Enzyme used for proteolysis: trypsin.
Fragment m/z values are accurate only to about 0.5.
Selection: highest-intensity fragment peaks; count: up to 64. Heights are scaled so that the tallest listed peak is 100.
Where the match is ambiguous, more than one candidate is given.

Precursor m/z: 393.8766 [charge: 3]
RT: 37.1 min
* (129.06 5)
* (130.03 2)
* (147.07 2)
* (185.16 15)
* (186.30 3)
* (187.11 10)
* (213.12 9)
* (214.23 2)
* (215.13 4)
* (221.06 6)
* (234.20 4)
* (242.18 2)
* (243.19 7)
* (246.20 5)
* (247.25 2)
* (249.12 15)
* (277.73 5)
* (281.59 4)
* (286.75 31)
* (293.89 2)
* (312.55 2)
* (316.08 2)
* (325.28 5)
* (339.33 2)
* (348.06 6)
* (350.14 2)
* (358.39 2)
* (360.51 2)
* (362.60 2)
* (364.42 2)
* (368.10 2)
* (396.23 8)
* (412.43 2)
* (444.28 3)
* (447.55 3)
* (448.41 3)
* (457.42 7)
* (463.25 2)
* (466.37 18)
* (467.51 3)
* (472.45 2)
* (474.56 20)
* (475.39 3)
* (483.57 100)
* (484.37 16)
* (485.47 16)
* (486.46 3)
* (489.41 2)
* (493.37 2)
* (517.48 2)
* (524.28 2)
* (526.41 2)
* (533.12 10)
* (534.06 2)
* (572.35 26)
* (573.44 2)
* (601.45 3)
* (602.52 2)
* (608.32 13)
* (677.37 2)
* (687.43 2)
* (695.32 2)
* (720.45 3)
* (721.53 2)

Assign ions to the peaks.
- y4, 485.47
- y4^2, 243.19
- y5, 572.35
- y5^2, 286.75
- y6, 687.43
- y8^2, 466.37
- b2, 249.12
- b3, 396.23
- b4, 493.37
- b5, 608.32
- b6, 695.32
- b6-H2O, 677.37
- a2, 221.06
- y4 iso1, 486.46
- y5 iso1, 573.44

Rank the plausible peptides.
(-17.03)-QHFPDSPLKK
Certainty: confident, 99%
Alternative assignments: none found

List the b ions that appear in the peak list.
b2, b3, b4, b5 and b6.

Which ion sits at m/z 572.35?
The ion y5 accounts for m/z 572.35: the last 5 residues (SPLKK), charge 1+.

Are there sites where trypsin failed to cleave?
1; cleavage was missed after K9.